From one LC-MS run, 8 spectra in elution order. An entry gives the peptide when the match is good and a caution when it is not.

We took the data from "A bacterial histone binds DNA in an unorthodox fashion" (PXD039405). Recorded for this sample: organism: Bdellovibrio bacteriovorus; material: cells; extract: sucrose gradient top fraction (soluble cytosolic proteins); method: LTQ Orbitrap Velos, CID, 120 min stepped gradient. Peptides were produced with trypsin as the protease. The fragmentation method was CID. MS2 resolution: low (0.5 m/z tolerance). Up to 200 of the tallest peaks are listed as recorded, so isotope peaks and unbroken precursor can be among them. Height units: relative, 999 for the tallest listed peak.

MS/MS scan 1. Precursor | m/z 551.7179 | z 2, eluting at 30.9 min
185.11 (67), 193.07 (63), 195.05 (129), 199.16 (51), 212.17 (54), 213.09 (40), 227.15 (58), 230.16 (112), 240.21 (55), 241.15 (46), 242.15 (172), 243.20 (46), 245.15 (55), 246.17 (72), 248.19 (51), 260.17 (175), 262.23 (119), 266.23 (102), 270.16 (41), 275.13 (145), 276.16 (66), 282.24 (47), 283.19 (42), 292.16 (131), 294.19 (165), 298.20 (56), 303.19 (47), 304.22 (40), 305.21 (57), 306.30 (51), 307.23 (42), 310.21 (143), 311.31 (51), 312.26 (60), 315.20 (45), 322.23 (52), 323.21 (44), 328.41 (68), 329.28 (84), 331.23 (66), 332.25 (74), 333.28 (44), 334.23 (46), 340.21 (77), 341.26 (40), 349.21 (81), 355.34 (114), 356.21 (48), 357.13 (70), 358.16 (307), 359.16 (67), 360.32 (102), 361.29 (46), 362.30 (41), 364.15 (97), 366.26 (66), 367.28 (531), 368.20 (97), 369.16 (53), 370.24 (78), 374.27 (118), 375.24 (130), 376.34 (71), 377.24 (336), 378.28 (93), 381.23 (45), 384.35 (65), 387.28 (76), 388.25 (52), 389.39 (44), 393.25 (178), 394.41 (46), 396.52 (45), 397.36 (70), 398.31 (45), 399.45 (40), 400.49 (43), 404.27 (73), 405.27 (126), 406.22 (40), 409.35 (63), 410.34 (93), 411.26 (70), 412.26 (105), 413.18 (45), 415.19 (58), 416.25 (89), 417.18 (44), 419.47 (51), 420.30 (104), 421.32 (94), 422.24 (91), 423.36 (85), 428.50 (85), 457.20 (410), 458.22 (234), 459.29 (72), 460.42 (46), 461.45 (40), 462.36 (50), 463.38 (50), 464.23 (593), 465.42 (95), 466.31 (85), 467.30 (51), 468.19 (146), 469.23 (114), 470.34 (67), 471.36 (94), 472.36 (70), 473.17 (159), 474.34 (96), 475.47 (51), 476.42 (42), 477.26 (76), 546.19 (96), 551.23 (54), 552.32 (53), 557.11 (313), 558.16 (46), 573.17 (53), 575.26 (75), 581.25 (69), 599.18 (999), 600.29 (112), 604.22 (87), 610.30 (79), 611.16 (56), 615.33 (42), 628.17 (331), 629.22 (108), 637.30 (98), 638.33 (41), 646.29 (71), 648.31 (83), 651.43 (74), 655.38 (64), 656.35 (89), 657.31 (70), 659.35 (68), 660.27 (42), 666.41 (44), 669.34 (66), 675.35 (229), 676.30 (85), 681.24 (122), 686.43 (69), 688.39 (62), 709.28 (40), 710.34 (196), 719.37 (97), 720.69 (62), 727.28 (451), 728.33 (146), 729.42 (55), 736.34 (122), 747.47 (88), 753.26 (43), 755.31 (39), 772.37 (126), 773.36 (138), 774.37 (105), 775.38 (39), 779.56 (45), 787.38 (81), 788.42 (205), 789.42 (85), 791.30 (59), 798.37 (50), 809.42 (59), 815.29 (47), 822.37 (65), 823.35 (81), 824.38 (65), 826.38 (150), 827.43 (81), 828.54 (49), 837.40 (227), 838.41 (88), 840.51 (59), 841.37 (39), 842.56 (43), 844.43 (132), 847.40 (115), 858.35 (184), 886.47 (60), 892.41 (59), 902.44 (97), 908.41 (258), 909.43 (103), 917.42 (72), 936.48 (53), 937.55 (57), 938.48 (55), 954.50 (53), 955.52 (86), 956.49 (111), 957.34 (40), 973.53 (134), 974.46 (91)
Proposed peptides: unknown

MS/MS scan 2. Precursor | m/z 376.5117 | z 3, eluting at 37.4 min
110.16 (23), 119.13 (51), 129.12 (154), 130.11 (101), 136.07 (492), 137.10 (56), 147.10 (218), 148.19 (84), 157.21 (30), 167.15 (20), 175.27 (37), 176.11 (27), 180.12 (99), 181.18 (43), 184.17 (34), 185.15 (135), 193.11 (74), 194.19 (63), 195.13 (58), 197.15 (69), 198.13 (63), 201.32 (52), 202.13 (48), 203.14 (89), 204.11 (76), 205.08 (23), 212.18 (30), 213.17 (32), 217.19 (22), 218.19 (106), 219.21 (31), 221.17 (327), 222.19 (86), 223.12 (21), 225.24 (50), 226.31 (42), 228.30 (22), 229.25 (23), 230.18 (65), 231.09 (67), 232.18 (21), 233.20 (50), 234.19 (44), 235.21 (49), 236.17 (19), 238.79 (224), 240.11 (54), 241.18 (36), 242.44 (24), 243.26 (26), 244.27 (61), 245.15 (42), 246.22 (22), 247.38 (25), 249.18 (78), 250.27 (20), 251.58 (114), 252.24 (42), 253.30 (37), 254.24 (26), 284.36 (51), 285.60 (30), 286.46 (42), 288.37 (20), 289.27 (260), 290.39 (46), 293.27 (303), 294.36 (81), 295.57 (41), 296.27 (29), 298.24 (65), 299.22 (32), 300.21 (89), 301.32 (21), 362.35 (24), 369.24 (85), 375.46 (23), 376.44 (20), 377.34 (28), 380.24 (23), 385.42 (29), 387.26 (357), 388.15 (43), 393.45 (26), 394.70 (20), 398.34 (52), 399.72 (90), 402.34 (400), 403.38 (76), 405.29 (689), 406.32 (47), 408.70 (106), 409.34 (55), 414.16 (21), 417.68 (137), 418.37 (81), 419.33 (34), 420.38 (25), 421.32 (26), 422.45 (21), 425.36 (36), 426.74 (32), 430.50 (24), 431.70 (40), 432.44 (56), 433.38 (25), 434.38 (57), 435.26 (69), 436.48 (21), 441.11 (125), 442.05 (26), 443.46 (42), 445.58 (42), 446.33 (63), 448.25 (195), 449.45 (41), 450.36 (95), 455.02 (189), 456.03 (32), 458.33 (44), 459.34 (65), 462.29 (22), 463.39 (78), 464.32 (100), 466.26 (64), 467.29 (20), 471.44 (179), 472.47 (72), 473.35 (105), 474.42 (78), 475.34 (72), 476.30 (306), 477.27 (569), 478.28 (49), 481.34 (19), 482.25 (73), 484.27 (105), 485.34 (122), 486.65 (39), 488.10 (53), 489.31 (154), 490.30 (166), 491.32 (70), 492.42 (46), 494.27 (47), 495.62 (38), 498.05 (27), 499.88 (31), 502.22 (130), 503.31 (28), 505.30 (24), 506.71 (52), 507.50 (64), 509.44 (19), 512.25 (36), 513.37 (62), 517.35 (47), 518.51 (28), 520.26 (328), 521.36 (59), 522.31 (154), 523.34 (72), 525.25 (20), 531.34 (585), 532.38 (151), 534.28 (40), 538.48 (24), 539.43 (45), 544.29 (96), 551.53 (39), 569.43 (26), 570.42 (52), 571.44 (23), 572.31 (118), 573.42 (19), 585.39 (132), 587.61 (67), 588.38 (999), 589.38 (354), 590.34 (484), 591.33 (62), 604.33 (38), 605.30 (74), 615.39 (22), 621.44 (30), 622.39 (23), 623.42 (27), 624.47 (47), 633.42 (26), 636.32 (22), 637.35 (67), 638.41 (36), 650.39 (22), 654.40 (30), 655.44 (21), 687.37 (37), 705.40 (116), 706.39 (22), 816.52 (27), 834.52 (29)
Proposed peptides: no reliable match

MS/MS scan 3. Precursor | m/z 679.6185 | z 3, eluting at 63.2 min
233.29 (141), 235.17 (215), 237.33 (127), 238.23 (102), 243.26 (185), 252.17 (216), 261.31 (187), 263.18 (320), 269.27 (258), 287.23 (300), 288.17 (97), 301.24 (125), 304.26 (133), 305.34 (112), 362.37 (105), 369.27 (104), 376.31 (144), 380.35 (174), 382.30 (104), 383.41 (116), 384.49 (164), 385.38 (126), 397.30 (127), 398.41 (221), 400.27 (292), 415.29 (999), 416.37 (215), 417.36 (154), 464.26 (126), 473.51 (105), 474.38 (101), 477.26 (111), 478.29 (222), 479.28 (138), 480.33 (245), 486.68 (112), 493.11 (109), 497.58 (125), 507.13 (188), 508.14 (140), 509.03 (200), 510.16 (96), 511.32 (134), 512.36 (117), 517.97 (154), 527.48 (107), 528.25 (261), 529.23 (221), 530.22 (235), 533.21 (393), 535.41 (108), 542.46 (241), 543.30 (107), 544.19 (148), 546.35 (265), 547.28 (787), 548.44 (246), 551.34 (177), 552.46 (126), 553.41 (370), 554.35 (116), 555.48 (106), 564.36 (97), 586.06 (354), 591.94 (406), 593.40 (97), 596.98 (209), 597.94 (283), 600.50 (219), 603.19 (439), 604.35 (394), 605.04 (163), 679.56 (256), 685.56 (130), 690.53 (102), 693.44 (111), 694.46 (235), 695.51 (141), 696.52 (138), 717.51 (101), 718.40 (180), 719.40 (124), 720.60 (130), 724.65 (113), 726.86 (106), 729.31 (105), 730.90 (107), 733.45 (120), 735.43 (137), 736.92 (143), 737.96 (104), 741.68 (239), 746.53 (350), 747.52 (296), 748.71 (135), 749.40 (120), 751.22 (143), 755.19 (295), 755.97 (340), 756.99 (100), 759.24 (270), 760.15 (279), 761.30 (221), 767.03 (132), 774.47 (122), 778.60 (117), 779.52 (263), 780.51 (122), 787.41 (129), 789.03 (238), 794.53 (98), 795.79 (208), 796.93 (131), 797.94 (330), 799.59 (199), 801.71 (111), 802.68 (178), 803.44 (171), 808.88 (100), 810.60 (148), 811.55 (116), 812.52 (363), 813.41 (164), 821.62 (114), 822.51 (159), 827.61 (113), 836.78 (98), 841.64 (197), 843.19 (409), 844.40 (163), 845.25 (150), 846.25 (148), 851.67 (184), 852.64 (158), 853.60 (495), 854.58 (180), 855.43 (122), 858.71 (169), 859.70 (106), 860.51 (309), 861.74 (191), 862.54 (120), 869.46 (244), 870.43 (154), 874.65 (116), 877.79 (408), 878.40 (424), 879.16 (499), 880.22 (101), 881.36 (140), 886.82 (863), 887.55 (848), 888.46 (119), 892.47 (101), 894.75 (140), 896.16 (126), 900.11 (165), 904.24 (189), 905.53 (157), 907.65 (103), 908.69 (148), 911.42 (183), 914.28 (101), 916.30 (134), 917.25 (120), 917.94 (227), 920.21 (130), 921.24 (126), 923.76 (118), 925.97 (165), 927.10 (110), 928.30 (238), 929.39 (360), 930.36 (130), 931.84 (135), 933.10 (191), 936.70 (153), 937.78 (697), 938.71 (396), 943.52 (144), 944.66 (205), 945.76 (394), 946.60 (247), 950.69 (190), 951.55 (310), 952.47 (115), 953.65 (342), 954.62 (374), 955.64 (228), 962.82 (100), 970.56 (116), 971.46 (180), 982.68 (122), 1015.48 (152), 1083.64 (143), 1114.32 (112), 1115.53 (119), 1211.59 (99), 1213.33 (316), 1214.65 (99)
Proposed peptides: no reliable match

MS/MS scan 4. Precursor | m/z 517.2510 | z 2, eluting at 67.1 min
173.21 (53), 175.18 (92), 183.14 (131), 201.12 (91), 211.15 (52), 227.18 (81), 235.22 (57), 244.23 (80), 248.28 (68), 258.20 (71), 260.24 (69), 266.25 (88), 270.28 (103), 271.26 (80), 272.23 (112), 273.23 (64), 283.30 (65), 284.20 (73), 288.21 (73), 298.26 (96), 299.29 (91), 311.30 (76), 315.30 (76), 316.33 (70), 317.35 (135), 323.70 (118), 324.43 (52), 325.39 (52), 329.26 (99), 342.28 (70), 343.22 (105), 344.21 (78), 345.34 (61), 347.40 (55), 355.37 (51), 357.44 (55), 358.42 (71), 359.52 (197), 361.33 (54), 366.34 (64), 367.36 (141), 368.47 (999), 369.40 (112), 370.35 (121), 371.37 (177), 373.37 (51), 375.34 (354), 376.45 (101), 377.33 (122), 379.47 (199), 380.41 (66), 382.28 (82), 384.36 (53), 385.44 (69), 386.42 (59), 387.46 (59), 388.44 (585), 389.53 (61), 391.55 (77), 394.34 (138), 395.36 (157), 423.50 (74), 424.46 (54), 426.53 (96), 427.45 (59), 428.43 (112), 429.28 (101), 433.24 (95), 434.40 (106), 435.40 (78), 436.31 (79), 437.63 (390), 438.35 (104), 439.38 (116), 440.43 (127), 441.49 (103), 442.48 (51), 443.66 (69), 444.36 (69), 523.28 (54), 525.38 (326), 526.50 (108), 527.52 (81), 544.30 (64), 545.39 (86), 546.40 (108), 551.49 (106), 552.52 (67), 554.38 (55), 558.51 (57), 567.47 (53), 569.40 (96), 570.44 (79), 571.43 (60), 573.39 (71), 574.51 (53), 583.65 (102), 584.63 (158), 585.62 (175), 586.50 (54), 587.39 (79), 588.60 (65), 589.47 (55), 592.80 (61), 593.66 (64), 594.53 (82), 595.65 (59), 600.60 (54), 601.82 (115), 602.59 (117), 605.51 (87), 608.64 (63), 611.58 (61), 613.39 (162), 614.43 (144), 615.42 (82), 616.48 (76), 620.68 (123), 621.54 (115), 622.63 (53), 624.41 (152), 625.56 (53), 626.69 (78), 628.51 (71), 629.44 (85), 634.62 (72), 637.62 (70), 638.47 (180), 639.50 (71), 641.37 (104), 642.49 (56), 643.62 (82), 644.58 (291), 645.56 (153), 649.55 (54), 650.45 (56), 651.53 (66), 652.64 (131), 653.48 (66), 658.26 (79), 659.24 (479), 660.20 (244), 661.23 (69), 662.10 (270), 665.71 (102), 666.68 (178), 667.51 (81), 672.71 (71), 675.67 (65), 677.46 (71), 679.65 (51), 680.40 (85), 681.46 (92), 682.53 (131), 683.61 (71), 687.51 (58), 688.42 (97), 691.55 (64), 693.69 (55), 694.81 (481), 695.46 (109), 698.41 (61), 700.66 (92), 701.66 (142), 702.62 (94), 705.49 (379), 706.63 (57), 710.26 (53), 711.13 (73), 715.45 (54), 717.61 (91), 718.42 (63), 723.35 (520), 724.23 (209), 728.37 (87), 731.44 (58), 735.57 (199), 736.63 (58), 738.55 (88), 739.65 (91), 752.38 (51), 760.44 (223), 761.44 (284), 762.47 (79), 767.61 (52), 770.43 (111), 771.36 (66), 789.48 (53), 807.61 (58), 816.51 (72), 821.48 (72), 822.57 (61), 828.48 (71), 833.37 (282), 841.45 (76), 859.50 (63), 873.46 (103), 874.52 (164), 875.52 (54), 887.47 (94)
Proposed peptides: unassigned

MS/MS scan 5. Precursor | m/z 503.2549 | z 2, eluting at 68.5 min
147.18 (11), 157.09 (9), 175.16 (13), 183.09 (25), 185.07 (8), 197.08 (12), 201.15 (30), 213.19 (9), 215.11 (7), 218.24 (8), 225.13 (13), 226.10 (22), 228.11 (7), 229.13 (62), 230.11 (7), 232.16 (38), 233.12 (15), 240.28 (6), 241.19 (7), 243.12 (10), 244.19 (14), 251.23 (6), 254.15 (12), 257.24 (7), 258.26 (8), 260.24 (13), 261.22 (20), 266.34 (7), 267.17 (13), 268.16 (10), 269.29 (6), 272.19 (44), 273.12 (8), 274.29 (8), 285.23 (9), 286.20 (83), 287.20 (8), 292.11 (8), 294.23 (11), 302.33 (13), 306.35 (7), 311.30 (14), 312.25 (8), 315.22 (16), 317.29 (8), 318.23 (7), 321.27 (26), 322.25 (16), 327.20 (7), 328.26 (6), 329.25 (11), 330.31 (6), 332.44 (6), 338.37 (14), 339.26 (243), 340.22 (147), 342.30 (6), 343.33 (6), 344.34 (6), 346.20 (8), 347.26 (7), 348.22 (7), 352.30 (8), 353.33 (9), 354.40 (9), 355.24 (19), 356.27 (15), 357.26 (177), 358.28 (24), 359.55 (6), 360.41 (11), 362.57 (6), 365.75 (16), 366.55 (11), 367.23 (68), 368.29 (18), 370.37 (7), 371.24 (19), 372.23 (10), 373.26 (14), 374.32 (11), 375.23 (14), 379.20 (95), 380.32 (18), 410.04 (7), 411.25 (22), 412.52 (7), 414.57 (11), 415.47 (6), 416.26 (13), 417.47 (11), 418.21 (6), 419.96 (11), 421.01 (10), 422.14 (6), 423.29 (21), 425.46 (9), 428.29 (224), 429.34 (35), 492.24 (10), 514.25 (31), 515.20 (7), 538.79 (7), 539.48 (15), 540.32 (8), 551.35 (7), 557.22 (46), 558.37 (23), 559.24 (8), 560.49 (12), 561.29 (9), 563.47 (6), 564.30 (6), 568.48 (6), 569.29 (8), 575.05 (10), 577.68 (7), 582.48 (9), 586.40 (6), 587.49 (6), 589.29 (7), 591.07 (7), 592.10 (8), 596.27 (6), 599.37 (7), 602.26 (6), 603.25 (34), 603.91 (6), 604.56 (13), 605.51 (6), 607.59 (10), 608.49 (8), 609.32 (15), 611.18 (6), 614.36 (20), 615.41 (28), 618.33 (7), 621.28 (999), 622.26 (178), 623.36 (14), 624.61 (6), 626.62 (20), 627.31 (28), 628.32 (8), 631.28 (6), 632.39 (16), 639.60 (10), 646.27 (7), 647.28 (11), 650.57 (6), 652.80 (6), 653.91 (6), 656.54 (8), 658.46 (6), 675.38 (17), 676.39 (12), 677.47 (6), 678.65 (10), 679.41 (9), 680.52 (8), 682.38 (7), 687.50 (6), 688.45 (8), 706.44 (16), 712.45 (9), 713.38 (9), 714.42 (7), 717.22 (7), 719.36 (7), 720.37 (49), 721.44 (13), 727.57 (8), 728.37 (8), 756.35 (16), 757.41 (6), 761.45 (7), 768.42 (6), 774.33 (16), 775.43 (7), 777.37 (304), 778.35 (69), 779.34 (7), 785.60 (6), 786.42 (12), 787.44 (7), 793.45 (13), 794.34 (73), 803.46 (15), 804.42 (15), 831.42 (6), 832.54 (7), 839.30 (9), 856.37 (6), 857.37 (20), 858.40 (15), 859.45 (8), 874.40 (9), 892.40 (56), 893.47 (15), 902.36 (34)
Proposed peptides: no peptide assigned

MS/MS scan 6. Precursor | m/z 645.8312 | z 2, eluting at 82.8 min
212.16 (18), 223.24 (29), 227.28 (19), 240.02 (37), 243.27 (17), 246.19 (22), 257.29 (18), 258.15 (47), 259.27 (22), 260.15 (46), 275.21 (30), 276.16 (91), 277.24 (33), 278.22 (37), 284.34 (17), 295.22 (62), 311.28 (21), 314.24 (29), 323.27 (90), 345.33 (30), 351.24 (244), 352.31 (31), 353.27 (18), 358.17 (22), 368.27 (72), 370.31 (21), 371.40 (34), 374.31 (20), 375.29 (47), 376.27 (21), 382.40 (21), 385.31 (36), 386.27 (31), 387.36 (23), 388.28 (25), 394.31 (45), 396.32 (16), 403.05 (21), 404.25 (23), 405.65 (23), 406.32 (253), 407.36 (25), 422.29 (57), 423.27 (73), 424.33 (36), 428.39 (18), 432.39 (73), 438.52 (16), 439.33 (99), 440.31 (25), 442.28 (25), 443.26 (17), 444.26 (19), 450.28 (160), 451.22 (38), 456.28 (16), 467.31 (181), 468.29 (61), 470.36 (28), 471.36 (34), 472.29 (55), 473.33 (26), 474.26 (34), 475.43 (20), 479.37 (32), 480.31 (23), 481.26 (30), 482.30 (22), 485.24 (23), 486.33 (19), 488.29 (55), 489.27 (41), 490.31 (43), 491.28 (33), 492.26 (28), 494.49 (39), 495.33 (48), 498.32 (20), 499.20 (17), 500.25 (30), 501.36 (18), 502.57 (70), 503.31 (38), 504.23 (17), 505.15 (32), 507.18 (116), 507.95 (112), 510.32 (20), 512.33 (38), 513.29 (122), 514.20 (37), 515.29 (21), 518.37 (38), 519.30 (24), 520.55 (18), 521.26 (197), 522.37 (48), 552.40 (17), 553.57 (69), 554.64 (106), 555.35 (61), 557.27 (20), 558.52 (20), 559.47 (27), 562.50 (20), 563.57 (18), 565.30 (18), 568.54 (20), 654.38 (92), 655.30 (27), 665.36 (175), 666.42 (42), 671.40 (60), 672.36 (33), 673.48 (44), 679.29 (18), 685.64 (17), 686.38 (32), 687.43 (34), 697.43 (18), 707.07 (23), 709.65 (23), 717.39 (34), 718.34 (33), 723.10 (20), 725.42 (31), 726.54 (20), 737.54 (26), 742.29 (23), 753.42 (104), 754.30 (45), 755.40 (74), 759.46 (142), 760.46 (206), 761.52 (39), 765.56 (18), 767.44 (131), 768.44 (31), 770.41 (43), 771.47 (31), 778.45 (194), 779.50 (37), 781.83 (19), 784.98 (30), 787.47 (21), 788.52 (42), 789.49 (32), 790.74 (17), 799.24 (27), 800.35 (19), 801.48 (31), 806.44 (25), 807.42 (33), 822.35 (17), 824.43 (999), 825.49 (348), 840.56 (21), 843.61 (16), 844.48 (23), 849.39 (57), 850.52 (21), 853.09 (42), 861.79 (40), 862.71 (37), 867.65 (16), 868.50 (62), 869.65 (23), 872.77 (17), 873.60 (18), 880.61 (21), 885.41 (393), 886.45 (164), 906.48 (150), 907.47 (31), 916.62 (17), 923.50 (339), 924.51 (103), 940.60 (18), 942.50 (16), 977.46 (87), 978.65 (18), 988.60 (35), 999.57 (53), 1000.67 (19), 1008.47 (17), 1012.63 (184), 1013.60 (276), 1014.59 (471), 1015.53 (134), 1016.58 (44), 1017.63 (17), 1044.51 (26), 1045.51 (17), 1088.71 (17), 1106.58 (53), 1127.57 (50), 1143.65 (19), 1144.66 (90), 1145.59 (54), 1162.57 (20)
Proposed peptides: unassigned

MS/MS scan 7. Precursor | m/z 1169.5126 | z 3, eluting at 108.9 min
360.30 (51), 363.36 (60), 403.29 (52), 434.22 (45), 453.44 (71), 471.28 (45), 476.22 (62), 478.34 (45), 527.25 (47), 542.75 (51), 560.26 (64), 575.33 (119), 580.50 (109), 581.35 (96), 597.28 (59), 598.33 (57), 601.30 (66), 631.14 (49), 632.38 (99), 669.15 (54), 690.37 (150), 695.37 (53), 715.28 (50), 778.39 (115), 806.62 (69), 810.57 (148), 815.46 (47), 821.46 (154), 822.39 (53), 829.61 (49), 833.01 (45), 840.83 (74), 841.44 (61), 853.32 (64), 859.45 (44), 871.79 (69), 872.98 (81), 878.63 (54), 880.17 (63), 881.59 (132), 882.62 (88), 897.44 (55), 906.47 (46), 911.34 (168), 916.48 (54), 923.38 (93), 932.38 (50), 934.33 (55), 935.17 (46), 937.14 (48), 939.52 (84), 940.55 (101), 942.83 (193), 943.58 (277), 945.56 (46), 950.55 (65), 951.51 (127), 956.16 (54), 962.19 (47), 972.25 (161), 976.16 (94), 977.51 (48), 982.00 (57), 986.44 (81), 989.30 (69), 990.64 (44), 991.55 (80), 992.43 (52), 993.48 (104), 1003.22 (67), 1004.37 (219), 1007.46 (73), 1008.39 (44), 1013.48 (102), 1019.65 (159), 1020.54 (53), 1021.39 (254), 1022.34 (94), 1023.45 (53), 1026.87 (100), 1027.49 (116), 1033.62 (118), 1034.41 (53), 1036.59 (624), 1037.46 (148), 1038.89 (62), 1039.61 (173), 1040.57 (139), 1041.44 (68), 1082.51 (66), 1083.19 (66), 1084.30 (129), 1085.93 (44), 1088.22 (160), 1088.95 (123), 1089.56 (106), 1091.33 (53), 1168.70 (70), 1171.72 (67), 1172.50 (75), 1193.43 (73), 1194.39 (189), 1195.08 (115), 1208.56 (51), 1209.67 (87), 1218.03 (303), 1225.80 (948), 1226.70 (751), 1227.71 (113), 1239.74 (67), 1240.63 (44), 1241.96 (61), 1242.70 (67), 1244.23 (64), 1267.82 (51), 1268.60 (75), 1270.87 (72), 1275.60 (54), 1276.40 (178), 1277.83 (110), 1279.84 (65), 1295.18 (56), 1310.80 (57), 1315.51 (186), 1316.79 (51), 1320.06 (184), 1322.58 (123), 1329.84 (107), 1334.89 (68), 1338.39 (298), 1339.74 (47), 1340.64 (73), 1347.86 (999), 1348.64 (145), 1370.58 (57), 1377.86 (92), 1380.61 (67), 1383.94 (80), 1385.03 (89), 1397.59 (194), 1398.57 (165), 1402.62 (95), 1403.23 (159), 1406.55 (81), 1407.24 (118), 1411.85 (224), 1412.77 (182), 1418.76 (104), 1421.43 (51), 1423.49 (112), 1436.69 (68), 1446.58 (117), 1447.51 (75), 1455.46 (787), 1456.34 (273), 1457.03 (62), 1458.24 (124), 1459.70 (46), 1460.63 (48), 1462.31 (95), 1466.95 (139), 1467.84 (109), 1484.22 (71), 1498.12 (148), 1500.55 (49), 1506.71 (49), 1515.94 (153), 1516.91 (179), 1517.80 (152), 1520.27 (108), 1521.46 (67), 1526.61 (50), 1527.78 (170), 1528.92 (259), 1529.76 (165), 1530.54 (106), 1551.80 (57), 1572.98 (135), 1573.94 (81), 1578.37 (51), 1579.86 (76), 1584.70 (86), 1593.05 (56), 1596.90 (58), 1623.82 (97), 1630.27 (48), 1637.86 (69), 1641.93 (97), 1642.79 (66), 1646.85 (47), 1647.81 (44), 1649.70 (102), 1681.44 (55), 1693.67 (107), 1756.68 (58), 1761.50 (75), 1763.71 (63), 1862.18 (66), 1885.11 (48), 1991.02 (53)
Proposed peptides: {"YGTEFSEGSVNPPASVKDDEGNEM[+15.9949]EMDVIESK": 0.80, "YGTEFSEGSVNPPASVKDDEGNEMEM[+15.9949]DVIESK": 0.05}
Source protein: Uncharacterized protein (B9G79_07195, A0A1Z3N7B4)
Labelled peaks (top candidate):
476.22	y4
575.33	y5
690.37	y6
821.46	y7
822.39	y7 iso1
942.83	y16^2
950.55	y8
1019.65	y28^3
1084.30	b21^2
1208.56	y10-H2O
1225.80	y22^2
1268.60	b12
1322.58	y11-H2O
1340.64	y11
1397.59	y12
1398.57	y12 iso1
1411.85	y26^2
1436.69	b14
1455.46	y27^2
1466.95	b27^2
1526.61	y13
1528.92	y28^2
1572.98	b29^2
1756.68	y15

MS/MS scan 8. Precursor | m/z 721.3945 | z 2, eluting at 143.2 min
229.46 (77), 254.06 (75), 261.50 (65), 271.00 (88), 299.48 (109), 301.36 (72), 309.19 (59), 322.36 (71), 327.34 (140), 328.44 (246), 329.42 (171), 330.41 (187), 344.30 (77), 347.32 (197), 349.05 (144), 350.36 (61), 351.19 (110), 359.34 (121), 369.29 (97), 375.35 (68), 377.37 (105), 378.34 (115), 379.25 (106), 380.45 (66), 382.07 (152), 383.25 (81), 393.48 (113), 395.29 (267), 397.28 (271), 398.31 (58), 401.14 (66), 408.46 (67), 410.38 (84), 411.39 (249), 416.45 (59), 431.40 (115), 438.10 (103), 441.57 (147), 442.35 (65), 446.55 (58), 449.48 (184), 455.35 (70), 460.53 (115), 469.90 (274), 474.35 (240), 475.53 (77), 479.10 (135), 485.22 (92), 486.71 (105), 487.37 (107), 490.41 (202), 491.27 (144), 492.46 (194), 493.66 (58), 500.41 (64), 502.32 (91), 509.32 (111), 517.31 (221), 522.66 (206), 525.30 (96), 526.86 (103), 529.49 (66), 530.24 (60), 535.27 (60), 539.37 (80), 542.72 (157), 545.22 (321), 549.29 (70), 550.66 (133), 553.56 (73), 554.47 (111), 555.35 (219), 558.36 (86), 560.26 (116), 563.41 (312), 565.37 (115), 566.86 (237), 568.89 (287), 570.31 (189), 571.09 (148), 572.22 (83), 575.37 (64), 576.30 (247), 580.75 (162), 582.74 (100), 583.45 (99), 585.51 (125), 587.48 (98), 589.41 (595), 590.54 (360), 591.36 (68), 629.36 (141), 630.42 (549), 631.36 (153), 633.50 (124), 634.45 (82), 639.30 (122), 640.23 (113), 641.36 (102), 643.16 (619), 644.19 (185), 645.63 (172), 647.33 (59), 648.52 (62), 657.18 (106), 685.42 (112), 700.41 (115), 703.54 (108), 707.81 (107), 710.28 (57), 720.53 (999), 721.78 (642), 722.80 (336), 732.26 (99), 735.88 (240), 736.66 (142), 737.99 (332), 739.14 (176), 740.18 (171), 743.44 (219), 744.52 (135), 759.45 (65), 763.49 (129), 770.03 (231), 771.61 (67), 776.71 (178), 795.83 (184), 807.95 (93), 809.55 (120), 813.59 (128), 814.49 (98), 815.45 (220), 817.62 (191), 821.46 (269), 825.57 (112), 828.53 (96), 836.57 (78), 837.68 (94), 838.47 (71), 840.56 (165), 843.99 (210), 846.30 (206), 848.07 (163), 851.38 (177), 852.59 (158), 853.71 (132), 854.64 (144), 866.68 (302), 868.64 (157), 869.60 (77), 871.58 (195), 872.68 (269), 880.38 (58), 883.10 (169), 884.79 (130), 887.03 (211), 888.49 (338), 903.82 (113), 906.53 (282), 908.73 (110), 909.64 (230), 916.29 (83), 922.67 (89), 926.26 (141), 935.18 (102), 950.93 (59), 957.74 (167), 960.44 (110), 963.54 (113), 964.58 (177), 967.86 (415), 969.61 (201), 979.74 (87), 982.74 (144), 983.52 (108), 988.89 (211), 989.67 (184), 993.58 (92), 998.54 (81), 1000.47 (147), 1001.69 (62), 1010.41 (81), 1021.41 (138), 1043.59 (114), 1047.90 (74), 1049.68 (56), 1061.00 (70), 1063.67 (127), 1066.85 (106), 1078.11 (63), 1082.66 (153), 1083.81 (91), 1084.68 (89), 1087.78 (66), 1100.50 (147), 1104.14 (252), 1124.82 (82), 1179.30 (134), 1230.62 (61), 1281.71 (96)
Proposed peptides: no reliable match